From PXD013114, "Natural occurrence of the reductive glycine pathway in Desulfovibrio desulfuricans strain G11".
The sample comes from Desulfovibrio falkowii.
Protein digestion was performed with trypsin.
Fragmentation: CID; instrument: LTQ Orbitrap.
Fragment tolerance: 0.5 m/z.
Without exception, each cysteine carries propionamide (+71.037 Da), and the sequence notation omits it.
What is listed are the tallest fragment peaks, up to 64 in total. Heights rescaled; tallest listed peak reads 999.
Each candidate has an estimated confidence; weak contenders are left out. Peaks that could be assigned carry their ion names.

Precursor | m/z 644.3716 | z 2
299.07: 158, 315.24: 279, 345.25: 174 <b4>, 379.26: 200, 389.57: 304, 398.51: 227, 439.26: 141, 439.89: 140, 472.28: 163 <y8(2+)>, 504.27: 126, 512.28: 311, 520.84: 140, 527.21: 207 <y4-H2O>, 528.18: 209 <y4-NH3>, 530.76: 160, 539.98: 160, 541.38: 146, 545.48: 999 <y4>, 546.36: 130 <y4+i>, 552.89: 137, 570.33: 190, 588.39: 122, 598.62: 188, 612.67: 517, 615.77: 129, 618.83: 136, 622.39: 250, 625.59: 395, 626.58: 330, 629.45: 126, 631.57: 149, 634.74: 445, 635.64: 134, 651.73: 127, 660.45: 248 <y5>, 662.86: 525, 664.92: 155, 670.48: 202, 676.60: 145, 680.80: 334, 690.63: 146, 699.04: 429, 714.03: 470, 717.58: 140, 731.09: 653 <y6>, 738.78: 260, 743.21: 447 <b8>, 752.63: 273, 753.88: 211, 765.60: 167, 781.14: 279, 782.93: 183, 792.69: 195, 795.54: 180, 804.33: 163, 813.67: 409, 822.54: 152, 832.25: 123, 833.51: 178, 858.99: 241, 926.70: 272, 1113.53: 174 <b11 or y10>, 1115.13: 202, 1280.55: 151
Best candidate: SSVALVADTLRR - strong
Modifications: none; Calculated monoisotopic mass: 1286.7306 Da; Intensity explained: 22%; Bonds covered: 4 of 11; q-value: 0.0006; Neutral mass: 1286.729 Da; Order not fixed by the main ion series: S1-A4, L5-V6, T9-R12